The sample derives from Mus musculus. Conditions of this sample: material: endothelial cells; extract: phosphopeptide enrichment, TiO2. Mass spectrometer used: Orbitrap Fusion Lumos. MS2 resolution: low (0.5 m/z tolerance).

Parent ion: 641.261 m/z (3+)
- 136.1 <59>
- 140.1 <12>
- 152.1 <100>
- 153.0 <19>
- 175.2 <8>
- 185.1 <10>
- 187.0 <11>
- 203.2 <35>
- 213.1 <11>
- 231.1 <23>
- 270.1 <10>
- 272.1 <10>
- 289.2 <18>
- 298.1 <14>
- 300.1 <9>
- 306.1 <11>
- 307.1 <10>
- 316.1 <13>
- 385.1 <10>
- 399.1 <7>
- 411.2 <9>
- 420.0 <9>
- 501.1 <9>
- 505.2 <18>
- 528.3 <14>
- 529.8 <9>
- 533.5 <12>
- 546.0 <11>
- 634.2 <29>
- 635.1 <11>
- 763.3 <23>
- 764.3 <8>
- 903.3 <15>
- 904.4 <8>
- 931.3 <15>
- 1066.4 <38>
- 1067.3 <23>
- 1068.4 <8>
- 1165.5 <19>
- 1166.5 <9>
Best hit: TEEGEIVYS(ph)AEESENR
Estimated confidence: high
Calculated monoisotopic mass: 1920.7626 Da
Explained intensity: 55%
Backbone bonds with an ion: 8 of 15
From protein: Heterogeneous nuclear ribonucleoprotein L-like (Hnrnpll, Q921F4)
Species: Mus musculus
Measured neutral mass: 1920.761 Da
Residues whose order the peaks leave open: T1-E2, E3-E5, I6-Y8, S9-A10, S13-E14
Fragment ions: immonium Y at 136.1; y1 at 175.2; a2 at 203.2; b2-H2O at 213.1; b2 at 231.1; y2-NH3 at 272.1; y2 at 289.2; b4-H2O at 399.1; y8++ at 501.1; y4 at 505.2; b5-H2O at 528.3; b5 at 546.0; y5 at 634.2; y5 13C at 635.1; y6 at 763.3; y6 13C at 764.3; y9-H3PO4 at 1066.4; y9-H3PO4 13C at 1067.3; y10-H3PO4 at 1165.5; y10-H3PO4 13C at 1166.5